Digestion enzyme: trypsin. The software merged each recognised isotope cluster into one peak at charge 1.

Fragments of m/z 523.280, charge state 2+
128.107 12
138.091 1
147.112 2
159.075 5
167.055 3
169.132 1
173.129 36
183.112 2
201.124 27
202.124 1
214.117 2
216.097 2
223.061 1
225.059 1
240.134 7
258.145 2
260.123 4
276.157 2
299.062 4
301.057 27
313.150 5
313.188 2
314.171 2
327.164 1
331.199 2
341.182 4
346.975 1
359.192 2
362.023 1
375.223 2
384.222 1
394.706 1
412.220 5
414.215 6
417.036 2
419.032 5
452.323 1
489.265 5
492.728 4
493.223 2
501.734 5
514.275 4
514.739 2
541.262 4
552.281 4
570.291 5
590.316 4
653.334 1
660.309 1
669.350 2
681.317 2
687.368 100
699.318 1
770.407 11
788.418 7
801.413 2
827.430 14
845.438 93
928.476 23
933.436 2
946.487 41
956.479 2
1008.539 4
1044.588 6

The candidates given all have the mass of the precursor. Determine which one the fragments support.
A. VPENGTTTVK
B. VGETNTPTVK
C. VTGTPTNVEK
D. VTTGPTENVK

VTGTPTNVEK (C).

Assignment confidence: almost certain, 99%
Ions assigned:
y1	147.11
internal TG	159.08
a2	173.13
b2-H2O	183.11
b2	201.12
internal NV	214.12
internal TN	216.10
b3-H2O	240.13
b3	258.15
internal TGT	260.12
y2	276.16
internal PTN	313.15
a4	331.20
b4-H2O	341.18
b4	359.19
y3	375.22
y7²⁺	394.71
internal PTNV	412.22
y8-H2O²⁺	414.22
y4	489.27
precursor-H2O²⁺	514.28
internal PTNVE	541.26
y5	590.32
b7-H2O	653.33
y6-H2O	669.35
y6	687.37
b8	770.41
y7	788.42
y8-H2O	827.43
y8	845.44
y9-H2O	928.48
y9	946.49